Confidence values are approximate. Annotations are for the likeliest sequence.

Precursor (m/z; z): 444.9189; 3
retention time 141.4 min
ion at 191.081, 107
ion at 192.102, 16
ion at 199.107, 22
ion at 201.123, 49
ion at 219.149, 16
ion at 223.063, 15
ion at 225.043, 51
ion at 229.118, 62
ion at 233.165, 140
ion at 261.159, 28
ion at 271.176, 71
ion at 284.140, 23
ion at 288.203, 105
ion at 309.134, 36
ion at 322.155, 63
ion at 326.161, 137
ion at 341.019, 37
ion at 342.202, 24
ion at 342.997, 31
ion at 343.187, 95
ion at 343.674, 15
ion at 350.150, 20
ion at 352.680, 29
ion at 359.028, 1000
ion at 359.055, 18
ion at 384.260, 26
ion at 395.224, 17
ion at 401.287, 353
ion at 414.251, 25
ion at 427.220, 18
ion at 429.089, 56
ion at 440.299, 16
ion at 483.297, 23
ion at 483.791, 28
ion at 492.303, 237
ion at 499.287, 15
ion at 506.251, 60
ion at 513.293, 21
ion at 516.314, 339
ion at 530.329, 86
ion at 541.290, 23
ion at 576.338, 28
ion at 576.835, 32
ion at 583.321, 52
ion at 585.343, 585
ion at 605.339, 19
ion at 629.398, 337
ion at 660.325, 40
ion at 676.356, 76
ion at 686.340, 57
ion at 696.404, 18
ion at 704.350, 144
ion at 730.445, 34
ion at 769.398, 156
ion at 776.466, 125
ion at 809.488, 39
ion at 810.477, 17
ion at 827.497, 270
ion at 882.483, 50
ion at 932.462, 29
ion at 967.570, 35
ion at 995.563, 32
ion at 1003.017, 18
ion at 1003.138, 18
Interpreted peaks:
  288.203 y2
  401.287 y3
  516.314 y4
  629.398 y5
  730.445 y6
  827.497 y7
  414.251 y7++
  492.303 y8++
  585.343 y9++
  350.150 b2
  506.251 b3
  704.350 b5
  352.680 b5++
  932.462 b7
  271.176 y2-NH3
  384.260 y3-NH3
  499.287 y4-NH3
  809.488 y7-H2O
  810.477 y7-NH3
  483.297 y8-H2O++
  483.791 y8-NH3++
  576.338 y9-H2O++
  576.835 y9-NH3++
  686.340 b5-H2O
  343.674 b5-H2O++
  322.155 a2
  676.356 a5
  199.107 internal PT
  201.123 internal ID-CO
  229.118 internal ID
  342.202 internal IDL
  343.187 internal WR
  427.220 internal PTID
  541.290 internal WRPT
Likeliest peptide: YWRPTIDLLR
Certainty: 99%
Modifications: none
Chemical formula: C63H97N17O15
Bond coverage: 8 of 9
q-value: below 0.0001
Protein match: Proline iminopeptidase, putative (CT0177, Q8KFZ3)
Position in protein: 41-50
Organism: Chlorobaculum tepidum
Residues the ladder does not order: L9-R10

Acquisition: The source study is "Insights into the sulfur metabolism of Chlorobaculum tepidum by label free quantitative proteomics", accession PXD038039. Sample origin: Chlorobaculum tepidum TLS. Cleaved with trypsin. Dissociation method: HCD.